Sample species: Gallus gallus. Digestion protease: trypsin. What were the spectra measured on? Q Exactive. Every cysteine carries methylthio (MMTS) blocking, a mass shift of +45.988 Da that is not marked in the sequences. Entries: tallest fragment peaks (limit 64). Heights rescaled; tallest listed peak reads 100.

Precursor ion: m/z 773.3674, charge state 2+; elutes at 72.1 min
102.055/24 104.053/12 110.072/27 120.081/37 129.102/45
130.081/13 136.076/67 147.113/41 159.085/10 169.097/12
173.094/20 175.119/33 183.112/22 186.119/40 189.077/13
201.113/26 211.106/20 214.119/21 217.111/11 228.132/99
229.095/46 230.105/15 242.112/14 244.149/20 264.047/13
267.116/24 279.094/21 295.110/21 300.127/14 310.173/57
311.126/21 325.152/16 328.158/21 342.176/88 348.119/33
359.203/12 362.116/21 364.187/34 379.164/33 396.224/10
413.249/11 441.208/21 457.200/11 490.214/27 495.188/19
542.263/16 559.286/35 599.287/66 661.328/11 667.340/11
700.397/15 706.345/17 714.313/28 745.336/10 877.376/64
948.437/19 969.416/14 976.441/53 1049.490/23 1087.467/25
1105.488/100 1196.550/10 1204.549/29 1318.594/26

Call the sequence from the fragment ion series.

Neutral precursor mass: 1544.720 Da, from m/z 773.3674 at charge 2+.

y series, C-terminal end first, starting from the mass of water plus a proton (19.018):
y1 147.113: +128.095 = K
y2 310.173: +163.060 = Y
y3 441.208: +131.035 = M
y4 542.263: +101.055 = T
y5 599.287: +57.024 = G
y6 714.313: +115.026 = D
y7 877.376: +163.063 = Y
y8 976.441: +99.065 = V
y9 1105.488: +129.047 = E
y10 1204.549: +99.061 = V
y11 1318.594: +114.045 = N
From the last y ion to the intact peptide (MH+): 227.13 = possibly A + R, or L/I + N, or Q + V (order not shown)

In the b series, reading runs from the N-terminus and begins at a proton (1.007):
b2 228.132: +227.125 = possibly A + R, or L/I + N, or Q + V (order not shown)
b3 342.176: +114.044 = N

The steps fix [227.125 Da]NVEVYDGTMYK, where a mass stands for residues that they leave open.

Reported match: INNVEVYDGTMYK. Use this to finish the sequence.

The gap of 227.125 is IN, calculated 227.127.
Its calculated mass is 1544.718 Da, and the precursor gives 1544.720.

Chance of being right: 99%
Labelled peaks:
- y1, 147.113
- y2, 310.173
- y3, 441.208
- y4, 542.263
- y5, 599.287
- y6, 714.313
- y7, 877.376
- y8, 976.441
- y9, 1105.488
- y10, 1204.549
- y11, 1318.594
- b2, 228.132
- b3, 342.176
- y1-18, 129.102
- y9-18, 1087.467
- b2-17, 211.106
- b3-17, 325.152
- internal NV, 214.119
- internal MY-28, 267.116
- internal YD, 279.094
- internal MY, 295.110
- internal NNV, 328.158
- internal NNVE, 457.200
- imm. E, 102.055
- imm. M, 104.053
- imm. Y, 136.076